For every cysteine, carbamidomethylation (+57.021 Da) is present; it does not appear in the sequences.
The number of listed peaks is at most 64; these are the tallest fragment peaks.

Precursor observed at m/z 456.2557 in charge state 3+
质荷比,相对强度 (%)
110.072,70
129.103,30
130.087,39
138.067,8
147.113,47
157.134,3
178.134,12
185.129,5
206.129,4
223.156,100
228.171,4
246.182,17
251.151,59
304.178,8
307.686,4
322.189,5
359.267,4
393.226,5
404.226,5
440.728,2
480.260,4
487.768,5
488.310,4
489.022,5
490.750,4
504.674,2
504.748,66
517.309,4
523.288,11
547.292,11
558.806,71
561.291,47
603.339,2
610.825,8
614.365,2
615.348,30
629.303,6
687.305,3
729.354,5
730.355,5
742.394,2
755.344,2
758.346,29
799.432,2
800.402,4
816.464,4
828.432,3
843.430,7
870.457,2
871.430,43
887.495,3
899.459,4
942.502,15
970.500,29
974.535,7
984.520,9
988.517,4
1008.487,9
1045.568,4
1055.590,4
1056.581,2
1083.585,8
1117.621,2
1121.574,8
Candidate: HIAASAGRDEIVK
Reliability: 99%
Molecular formula: C58H99N19O19; Calculated mass: 1365.7365 Da; Mass error: +6.4 ppm; Share of listed intensity explained: 73%; Bond coverage: 11 of 12; Protein match: 26S proteasome non-ATPase regulatory subunit 10 (PSMD10, O75832); Position in protein: 78-90; Organism: Homo sapiens
Fragment annotation:
110.07: imm. H
129.10: y1-H2O
130.09: y1-NH3
147.11: y1
157.13: internal IA-CO
185.13: internal IA
223.16: a2
228.17: y2-H2O
246.18: y2
251.15: b2
304.18: b3-H2O
322.19: b3
359.27: y3
393.23: b4
480.26: b5
487.77: y9²⁺
488.31: y4
504.75: b10²⁺
523.29: y10²⁺
558.81: y11²⁺
561.29: b11²⁺
603.34: y5
610.83: b12²⁺
615.35: y12²⁺
799.43: y7-NH3
816.46: y7
887.50: y8
974.54: y9
1008.49: b10
1045.57: y10
1121.57: b11

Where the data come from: Taxonomy: Homo sapiens. Fragmentation used: HCD.